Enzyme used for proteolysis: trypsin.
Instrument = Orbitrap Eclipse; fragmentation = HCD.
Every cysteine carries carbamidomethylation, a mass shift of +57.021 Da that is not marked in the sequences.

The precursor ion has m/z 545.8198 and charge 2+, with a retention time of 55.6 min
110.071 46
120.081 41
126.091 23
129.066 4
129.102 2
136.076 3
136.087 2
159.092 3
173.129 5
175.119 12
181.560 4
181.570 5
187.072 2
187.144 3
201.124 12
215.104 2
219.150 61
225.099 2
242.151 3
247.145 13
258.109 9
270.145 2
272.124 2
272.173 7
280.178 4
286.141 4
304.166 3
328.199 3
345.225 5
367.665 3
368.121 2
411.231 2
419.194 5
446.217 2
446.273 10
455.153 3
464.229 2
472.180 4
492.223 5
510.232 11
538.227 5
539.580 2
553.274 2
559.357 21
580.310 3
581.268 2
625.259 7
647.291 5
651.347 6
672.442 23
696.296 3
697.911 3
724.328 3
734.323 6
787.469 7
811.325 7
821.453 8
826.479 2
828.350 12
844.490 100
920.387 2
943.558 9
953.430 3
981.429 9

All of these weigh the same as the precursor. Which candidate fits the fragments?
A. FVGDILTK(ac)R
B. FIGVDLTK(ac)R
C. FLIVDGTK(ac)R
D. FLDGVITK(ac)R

The answer is A.

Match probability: 99%
Fragment matches: y7 = 844.490, a2 = 219.150, Imm-F = 120.081, Imm-K(ac)-NH3 = 126.091, y5 = 672.442, y4 = 559.357, b2 = 247.145, y1 = 175.119, y3 = 446.273, y8 = 943.558, y6 = 787.469, b4 = 419.194, y2 = 345.225, int GDI = 286.141, y2-NH3 = 328.199, b3 = 304.166, int VGD = 272.124, y7-H2O = 826.479